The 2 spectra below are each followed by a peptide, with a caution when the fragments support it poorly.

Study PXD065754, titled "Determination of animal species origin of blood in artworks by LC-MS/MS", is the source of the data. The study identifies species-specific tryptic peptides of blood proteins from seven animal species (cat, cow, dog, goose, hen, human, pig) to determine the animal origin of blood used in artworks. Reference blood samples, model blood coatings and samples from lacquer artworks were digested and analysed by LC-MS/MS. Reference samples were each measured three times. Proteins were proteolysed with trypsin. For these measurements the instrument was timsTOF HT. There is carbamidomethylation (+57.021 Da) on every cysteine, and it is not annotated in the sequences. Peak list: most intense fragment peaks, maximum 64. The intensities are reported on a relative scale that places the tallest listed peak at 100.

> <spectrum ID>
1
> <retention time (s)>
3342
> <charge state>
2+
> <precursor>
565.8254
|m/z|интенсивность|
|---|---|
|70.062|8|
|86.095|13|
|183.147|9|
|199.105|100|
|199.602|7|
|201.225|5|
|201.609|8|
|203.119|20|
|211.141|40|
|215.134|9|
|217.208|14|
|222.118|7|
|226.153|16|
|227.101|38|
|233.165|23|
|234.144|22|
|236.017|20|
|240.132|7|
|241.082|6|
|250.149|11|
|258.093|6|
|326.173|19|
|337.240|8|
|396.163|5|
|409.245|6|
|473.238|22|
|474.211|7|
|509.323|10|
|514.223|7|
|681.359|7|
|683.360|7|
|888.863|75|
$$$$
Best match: TPLPEVFLSK (40%)
Neutral mass: 1129.636 Da
Identified fragments: 199.105 is b2 | 473.238 is internal-PEVF | 234.144 is y2 | 326.173 is internal-PEV | 86.095 is immonium L/I | 409.245 is b4

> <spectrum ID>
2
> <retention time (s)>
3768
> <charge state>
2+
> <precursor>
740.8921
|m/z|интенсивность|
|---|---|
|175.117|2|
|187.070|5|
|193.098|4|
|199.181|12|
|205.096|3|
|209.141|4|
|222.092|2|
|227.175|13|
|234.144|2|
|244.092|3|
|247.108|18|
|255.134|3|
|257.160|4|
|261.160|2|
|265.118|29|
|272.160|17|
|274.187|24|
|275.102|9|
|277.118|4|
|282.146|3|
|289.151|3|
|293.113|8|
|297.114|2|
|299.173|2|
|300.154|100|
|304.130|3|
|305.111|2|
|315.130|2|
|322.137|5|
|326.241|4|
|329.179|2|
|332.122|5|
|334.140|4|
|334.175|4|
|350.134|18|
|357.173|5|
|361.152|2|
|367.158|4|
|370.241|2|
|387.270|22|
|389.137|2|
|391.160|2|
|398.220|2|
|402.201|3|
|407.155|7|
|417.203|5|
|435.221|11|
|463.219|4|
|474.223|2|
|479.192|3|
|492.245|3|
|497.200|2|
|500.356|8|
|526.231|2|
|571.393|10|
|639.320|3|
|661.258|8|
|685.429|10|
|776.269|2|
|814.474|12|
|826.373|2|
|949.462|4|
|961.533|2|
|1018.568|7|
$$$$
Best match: LGEYGFQ[+0.9840]NALLVR (50%); else LGEYGFQ[+0.9840]NALIVR (50%)
Neutral mass: 1479.770 Da
Identified fragments (best match): 300.154 is b3 | 265.118 is internal-EY-28 | 274.187 is y2 | 387.270 is y3 | 350.134 is internal-GEY | 272.160 is a3 | 227.175 is internal-LL | 199.181 is internal-LL-28 | 814.474 is y7 | 435.221 is a4 | 685.429 is y6 | 571.393 is y5 | 275.102 is internal-EY-18 | 500.356 is y4 | 293.113 is internal-EY | 1018.568 is y9 | 407.155 is internal-GEYG | 187.070 is internal-GE | 332.122 is internal-GEY-18 | 277.118 is internal-FQ[+0.9840] | 326.241 is internal-LLV | 463.219 is b4 | 334.140 is internal-GFQ[+0.9840] | 257.160 is y2-17 | 205.096 is internal-GF | 244.092 is internal-Q[+0.9840]N | 282.146 is b3-18 | 497.200 is internal-EYGF | 961.533 is y8 | 370.241 is y3-17 | 175.117 is y1 | 299.173 is internal-NAL | 315.130 is internal-Q[+0.9840]NA | 391.160 is internal-FQ[+0.9840]N